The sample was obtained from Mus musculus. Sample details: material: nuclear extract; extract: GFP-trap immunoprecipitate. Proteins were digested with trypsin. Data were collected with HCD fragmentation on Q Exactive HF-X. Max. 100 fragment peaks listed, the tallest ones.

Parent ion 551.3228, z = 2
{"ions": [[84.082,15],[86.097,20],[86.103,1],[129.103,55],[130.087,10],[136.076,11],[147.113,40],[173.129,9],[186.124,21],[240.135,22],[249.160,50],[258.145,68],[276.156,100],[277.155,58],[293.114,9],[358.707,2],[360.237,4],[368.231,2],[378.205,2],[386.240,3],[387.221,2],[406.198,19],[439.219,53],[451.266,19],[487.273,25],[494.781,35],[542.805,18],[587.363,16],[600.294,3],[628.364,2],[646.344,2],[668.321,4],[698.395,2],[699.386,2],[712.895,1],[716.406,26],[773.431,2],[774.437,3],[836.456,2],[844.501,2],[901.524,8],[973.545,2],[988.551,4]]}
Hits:
  LSGKEINGRK [0.99]
PTMs: none
Theoretical neutral mass: 1100.6302 Da
Error: +0.8 ppm
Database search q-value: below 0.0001
Organism: Mus musculus
Neutral mass: 1100.631 Da
Order taken from the database: G8-R9
Fragment matches: 84.082 K-17 immonium; 86.097 L/I immonium; 129.103 y1-18; 130.087 y1-17; 147.113 y1; 173.129 a2; 186.124 int. GK; 240.135 b3-18; 258.145 b3; 358.707 y6^2; 360.237 y3; 368.231 b4-18; 386.240 b4; 451.266 y8^2; 494.781 y9^2; 542.805 parent-17^2; 587.363 y5; 628.364 b6; 698.395 y6-18; 699.386 y6-17; 716.406 y6; 844.501 y7; 901.524 y8; 988.551 y9